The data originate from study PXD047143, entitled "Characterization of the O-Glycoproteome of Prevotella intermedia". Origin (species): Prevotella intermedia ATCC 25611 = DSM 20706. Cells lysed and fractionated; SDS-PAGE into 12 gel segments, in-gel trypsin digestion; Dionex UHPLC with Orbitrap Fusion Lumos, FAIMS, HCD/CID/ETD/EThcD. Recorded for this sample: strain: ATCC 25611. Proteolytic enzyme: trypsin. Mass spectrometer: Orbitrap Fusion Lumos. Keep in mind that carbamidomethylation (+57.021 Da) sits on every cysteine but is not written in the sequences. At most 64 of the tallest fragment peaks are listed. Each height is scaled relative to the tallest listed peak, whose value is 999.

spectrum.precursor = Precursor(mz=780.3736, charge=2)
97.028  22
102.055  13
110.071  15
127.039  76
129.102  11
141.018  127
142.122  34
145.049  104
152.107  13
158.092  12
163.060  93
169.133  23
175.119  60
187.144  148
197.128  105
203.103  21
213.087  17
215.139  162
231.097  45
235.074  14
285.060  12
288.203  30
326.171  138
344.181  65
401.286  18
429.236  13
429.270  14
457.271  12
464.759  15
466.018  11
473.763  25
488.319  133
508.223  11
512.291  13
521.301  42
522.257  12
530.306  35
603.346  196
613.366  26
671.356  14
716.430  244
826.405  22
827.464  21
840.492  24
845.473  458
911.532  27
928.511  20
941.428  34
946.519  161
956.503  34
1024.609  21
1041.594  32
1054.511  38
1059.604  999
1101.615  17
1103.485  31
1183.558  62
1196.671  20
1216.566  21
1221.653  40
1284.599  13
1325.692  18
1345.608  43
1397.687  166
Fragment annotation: 102.055 is Imm-E, 158.092 is y_1-NH3+, 175.119 is y_1+, 187.144 is a_2+, 197.128 is b_2-H2O+, 215.139 is b_2+, 326.171 is b_3-H2O+, 344.181 is b_3+, 429.270 is a_4+, 457.271 is b_4+, 1103.485 is y_9+, 1216.566 is y_10+, 1345.608 is y_11+
Top hit: TLELLDGFMDYSR
Match confidence: 70%
Measured neutral mass: 1558.733 Da